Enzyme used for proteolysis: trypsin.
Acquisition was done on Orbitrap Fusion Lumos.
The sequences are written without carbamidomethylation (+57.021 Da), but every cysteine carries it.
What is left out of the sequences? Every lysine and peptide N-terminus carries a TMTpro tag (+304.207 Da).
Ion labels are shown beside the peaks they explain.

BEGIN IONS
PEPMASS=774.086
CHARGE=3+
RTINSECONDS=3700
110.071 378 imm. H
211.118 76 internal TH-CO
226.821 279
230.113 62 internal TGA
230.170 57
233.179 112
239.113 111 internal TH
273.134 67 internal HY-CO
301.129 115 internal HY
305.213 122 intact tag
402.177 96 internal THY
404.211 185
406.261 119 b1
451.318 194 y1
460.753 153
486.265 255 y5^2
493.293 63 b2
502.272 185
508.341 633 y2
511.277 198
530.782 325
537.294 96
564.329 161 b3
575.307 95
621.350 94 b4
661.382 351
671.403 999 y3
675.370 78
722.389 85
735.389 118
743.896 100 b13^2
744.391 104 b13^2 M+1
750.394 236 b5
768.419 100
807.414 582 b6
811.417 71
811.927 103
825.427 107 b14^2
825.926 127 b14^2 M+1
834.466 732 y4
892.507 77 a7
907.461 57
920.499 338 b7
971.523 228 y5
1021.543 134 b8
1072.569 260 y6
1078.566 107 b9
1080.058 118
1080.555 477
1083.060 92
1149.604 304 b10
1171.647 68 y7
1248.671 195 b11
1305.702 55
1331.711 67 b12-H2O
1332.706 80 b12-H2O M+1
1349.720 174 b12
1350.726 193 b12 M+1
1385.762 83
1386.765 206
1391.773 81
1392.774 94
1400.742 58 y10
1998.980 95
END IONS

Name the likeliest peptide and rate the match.
TSAGEGITGAVTHYYGK [0.99]

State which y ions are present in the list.
y1, y2, y3, y4, y5, y6, y7 and y10.